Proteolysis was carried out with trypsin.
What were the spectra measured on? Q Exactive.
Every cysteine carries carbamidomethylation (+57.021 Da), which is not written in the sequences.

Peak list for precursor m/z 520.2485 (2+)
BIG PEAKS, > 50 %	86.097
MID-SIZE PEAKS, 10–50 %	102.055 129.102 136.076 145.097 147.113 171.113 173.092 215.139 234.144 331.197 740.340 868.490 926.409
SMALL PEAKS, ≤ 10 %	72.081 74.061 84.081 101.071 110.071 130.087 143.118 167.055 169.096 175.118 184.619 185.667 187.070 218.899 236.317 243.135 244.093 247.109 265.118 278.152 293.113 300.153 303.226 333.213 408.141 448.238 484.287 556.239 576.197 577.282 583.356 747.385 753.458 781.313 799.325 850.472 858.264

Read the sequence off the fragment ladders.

From precursor m/z 520.2485 and charge 2+, the neutral mass comes to 1038.482 Da.

y-ion ladder, read starting at the C-terminus, from H2O plus a proton (19.018):
y1 147.113: +128.095 = K
y2 234.144: +87.031 = S
y3 333.213: +99.069 = V
y4 448.238: +115.025 = D
y5 577.282: +129.044 = E
y6 740.340: +163.058 = Y
y(n) 926.409: +186.069 = possibly W, or A + D, or E + G
From the final y ion to the whole peptide (MH+): 113.08 = L/I

b fragments, read from the N-terminus, starting with one proton (1.007):
b2 171.113: +170.106 = possibly A + V, or G + L/I
b3 300.153: +129.040 = E

From b 171.113, y 926.409 and the neutral mass: 57.02 = G

The match is LGEYEDVSK (calculated mass 1038.487 Da). Note that the steps do not separate L from I.

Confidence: 0.99
Fragment assignments: 72.081 [immonium V]; 84.081 [immonium K-NH3]; 86.097 [immonium L/I]; 102.055 [immonium E]; 129.102 [y1-H2O]; 130.087 [y1-NH3]; 136.076 [immonium Y]; 143.118 [a2]; 147.113 [y1]; 171.113 [b2]; 187.070 [int GE]; 234.144 [y2]; 265.118 [int EY-CO]; 293.113 [int EY]; 300.153 [b3]; 333.213 [y3]; 408.141 [int YED]; 448.238 [y4]; 577.282 [y5]; 740.340 [y6]; 926.409 [y8]
Likely also present: TADGIVSHLK [z=2] - 173.092 [b2]; 484.287 [y4]; 583.356 [y5]; 753.458 [y7]; 868.490 [y8]